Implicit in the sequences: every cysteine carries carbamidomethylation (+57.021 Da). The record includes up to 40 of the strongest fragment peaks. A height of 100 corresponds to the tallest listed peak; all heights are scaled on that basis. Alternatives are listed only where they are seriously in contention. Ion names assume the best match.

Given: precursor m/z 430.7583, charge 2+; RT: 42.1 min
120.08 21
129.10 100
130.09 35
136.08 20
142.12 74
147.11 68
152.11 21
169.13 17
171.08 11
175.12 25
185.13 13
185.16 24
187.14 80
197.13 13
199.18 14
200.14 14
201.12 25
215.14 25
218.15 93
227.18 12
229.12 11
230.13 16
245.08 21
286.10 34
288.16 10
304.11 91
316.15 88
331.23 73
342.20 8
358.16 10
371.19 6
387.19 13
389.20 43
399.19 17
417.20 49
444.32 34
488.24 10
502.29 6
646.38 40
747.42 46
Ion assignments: y1-H2O 129.10, y1-NH3 130.09, y1 147.11, internal LA 185.13, a2 187.14, b2-H2O 197.13, internal IL-CO 199.18, y2-H2O 200.14, y2-NH3 201.12, b2 215.14, y2 218.15, internal IL 227.18, internal DI 229.12, internal TSD-H2O 286.10, internal TSD 304.11, internal SDI 316.15, y3 331.23, internal DIL 342.20, a4 389.20, b4-H2O 399.19, b4 417.20, y4 444.32, y6 646.38, y7 747.42
Proposed sequence: ITSDILAK [99%]
PTMs: none | Formula: C38H69N9O13 | Precursor mass error: +0.7 ppm | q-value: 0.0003 | Protein match: Conserved domain protein (TDE_2369, Q73K53) | Organism: Treponema denticola | Measured neutral mass: 859.502 Da | Residues whose order the peaks leave open: S3-D4

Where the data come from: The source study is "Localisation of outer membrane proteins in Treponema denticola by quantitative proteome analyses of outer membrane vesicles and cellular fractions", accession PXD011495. Sampled organism(s): Treponema denticola ATCC 35405. Proteins were subjected to digestion with trypsin. Fragment spectra were generated by HCD and measured on Q Exactive.